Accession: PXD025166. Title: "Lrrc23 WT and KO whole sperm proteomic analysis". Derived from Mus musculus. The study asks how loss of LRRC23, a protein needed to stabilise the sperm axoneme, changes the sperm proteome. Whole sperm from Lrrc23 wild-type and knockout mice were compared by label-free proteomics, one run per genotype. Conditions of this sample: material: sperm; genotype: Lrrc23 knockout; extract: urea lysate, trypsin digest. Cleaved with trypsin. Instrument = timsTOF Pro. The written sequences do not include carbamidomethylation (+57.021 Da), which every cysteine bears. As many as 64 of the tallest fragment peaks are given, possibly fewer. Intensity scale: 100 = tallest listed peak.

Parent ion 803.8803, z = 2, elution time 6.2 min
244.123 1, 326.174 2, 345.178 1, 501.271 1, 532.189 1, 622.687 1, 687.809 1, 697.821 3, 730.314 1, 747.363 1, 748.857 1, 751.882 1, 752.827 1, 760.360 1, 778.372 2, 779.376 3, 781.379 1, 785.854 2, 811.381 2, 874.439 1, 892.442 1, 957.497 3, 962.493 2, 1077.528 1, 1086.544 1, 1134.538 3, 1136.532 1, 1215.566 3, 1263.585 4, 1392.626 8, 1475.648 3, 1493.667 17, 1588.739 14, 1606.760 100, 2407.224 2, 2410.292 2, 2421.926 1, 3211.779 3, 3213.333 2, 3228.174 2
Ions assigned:
326.17,b3-18
687.81,y12-18^2+
760.36,y6-18
778.37,y6
811.38,b8-18
874.44,y7-17
957.50,b9
962.49,y8
1077.53,y9
1086.54,b10
1134.54,y10
1215.57,b11
1263.59,y11
1392.63,y12
1475.65,y13-18
1493.67,y13
1606.76,p
Sequence: LTEEGDALKEEMNK
Posterior probability: 0.99
Next best: none close
PTMs: none
Mass error: -5.9 ppm
Intensity explained: 76%
Residues the ladder does not order: A7-L8, M12-K14